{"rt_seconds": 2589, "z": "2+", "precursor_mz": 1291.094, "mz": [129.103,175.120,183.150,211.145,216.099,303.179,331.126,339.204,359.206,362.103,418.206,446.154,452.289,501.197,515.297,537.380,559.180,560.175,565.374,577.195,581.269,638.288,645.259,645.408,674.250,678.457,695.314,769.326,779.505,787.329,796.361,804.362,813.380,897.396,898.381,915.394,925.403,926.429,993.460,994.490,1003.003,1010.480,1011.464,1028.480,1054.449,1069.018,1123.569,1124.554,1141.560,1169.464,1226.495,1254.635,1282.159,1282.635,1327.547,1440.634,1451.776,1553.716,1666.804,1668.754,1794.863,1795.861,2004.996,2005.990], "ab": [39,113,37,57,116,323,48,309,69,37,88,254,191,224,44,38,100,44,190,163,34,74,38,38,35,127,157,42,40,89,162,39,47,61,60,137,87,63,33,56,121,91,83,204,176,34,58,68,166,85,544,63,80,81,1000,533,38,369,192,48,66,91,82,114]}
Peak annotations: y1 at 175.12, y3 at 303.18, y4 at 418.21, y5 at 581.27, y6 at 638.29, y7 at 695.31, y8 at 796.36, y9 at 925.40, y10 at 1054.45, y11 at 1169.46, y12 at 1226.50, y13 at 1327.55, y14 at 1440.63, y15 at 1553.72, y16 at 1666.80, y17 at 1794.86, y19 at 2005.00, y19++ at 1003.00, b2 at 216.10, b3 at 331.13, b4 at 446.15, b5 at 577.20, b6 at 674.25, b7 at 787.33, b8 at 915.39, b9 at 1028.48, b10 at 1141.56, b11 at 1254.64, y19-NH3++ at 994.49, b5-H2O at 559.18, b7-H2O at 769.33, int PL-CO at 183.15, int PL at 211.15, int PLQ at 339.20, int DDM at 362.10, int PLQL at 452.29, int PLQLL at 565.37, int PLQLLI at 678.46, y17 isotope at 1795.86, y19 isotope at 2005.99
Candidate peptides: {"SQDDMPLQLLITGDEETGGYDGAR": "99%"}
Elemental formula: C107H169N29O43S
Calculated monoisotopic mass: 2580.1650 Da
Bonds covered: 21 of 23
From protein: Peptidase, M20/M25/M40 family (DVU_2575, Q728M8)
Organism: Nitratidesulfovibrio vulgaris
Measured neutral mass: 2580.173 Da
Residues the ladder does not order: S1-Q2, G22-A23

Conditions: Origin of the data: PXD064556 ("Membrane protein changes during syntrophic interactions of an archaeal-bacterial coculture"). Species listed for the study: Nitratidesulfovibrio vulgaris str. Hildenborough and Methanococcus maripaludis S2. Sample conditions: material: whole cells; medium: CCMA medium, anaerobic, 37 °C; time: stationary phase. Protease for the digest: trypsin. The mass spectrometer used was Orbitrap Exploris 480, with HCD as the fragmentation method.